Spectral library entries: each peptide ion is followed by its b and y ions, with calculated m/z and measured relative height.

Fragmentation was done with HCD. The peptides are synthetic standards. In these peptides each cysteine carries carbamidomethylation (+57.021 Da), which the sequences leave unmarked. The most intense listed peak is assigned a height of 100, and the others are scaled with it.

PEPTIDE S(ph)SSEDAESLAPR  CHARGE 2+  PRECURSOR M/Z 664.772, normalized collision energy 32
- 175.119 <13> <y1>
- 255.038 <10> <b2>
- 272.172 <65> <y2>
- 343.209 <64> <y3>
- 456.293 <22> <y4>
- 543.325 <97> <y5>
- 672.367 <68> <y6>
- 743.405 <81> <y7>
- 858.432 <100> <y8>
- 987.474 <65> <y9>
- 1074.506 <17> <y10>

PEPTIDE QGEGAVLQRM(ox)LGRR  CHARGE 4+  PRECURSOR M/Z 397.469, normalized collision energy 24
- 175.119 <3> <y1>
- 186.087 <1> <b2>
- 311.512 <3> <y7^3+>
- 349.206 <24> <y8^3+>
- 382.229 <44> <y9^3+>
- 405.908 <25> <y10^3+>
- 424.915 <100> <y11^3+>
- 466.764 <4> <y7^2+>
- 467.930 <19> <y12^3+>
- 471.586 <2> <b13^3+>
- 486.937 <22> <y13^3+>
- 523.306 <7> <y8^2+>
- 572.840 <3> <y9^2+>
- 636.870 <3> <y11^2+>

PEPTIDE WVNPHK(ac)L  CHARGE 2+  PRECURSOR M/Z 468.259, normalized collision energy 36
- 132.102 <1> <y1>
- 286.155 <12> <b2>
- 302.207 <65> <y2>
- 317.658 <1> <b5^2+>
- 400.198 <1> <b3>
- 439.266 <100> <y3>
- 536.319 <74> <y4>
- 634.310 <20> <b5>
- 650.362 <7> <y5>
- 749.430 <17> <y6>

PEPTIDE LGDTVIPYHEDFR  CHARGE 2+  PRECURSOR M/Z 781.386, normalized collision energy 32
- 171.113 <2> <b2>
- 175.119 <3> <y1>
- 286.140 <10> <b3>
- 322.187 <36> <y2>
- 387.187 <11> <b4>
- 437.214 <3> <y3>
- 482.220 <8> <y7^2+>
- 486.256 <15> <b5>
- 538.762 <3> <y8^2+>
- 566.257 <3> <y4>
- 599.340 <2> <b6>
- 703.316 <6> <y5>
- 866.379 <4> <y6>
- 963.432 <100> <y7>
- 1076.516 <20> <y8>
- 1175.584 <5> <y9>
- 1240.584 <1> <b11>
- 1276.632 <1> <y10>

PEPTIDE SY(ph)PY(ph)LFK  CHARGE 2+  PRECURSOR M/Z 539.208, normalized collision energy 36
- 147.113 <37> <y1>
- 294.181 <18> <y2>
- 331.069 <46> <b2>
- 374.177 <19> <y5^2+>
- 407.265 <17> <y3>
- 650.295 <13> <y4>
- 747.348 <100> <y5>

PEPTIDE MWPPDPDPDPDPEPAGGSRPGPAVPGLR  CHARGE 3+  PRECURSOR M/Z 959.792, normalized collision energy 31
- 175.119 <5> <y1>
- 318.127 <9> <b2>
- 442.277 <2> <y4>
- 694.891 <15> <y15^2+>
- 807.939 <100> <y17^2+>
- 863.510 <4> <y9>
- 913.979 <44> <y19^2+>
- 1020.019 <22> <y21^2+>
- 1126.059 <7> <y23^2+>
- 1232.099 <1> <y25^2+>